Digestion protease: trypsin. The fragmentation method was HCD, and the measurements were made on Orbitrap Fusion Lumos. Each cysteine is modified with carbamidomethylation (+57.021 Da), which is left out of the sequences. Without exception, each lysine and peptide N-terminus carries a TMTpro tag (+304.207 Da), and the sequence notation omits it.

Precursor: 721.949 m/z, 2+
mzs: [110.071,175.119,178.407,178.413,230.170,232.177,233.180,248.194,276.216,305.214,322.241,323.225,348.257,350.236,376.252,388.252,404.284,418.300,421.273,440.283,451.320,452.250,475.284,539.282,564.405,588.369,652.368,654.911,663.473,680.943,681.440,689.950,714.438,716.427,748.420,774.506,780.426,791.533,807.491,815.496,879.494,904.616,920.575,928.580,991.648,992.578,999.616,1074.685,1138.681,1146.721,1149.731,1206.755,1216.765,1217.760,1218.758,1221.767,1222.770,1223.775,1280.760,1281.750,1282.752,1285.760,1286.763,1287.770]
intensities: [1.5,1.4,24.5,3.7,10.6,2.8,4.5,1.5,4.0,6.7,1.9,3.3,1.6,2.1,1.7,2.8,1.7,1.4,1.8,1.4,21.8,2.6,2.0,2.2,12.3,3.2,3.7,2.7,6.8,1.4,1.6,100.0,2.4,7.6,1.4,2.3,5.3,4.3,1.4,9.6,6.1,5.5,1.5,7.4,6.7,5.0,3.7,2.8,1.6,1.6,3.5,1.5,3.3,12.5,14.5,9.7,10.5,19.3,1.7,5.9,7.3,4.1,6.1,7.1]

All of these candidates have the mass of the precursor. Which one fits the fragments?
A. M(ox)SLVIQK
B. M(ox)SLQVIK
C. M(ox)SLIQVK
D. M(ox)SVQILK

Choice B, M(ox)SLQVIK. Match counts for b and y ions: 8 for A, 12 for B, 8 for C and 8 for D.

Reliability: 99%
Labelled peaks: prec-CH4SO++ 689.950 | y1+ 451.320 | y2+ 564.405 | b5-CH4SO+ 815.496 | b4-CH4SO+ 716.427 | b6-CH4SO+ 928.580 | y3+ 663.473 | y6+ 991.648 | tag ion 305.214 | b5+ 879.494 | y5+ 904.616 | b4+ 780.426 | b6+ 992.578 | y4+ 791.533 | b3+ 652.368 | b3-CH4SO+ 588.369 | b1+ 452.250 | y4-NH3+ 774.506 | b2+ 539.282 | b2-CH4SO+ 475.284